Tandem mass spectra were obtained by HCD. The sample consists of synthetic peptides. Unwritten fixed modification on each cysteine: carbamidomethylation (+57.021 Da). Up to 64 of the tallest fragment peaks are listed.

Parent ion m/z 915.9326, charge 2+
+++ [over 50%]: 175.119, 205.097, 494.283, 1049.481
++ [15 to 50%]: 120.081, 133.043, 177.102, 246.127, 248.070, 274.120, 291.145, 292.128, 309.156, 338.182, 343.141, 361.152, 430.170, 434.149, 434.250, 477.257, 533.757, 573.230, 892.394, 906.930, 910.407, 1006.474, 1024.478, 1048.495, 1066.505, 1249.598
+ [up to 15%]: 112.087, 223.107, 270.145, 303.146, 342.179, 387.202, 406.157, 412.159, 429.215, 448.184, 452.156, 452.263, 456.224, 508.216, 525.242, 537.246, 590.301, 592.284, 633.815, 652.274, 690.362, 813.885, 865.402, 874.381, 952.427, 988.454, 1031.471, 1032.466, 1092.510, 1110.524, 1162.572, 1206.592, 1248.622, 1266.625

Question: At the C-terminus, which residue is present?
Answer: R = arginine.

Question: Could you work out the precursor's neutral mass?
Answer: 1829.851 Da = 2 × (m/z − 1.00728).

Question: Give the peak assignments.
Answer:
112.087: imm(R-NH3)
120.081: imm(F)
133.043: imm(C(cam))
175.119: y1
177.102: a2
205.097: b2
248.070: internal SC
274.120: b3-H2O
292.128: b3
343.141: internal SCL-H2O
361.152: internal SCL
434.149: b4-H2O
448.184: internal SCLS
452.156: b4
477.257: y3-NH3
494.283: y3
525.242: y8-NH3++
533.757: y8++
573.230: internal PSSWD
590.301: y9++
592.284: y4-NH3
633.815: y10++
652.274: b6
690.362: y11++
813.885: y13++
865.402: y6-NH3
906.930: p-H2O++
952.427: y7-NH3
1048.495: y8-H2O
1049.481: y8-NH3
1066.505: y8
1162.572: y9-NH3
1248.622: y10-H2O
1249.598: y10-NH3
1266.625: y10

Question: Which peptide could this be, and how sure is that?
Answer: GFSCLSLPSSWDYRR
How sure: confident

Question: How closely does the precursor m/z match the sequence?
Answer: Computed m/z 915.9332, giving -0.7 ppm error.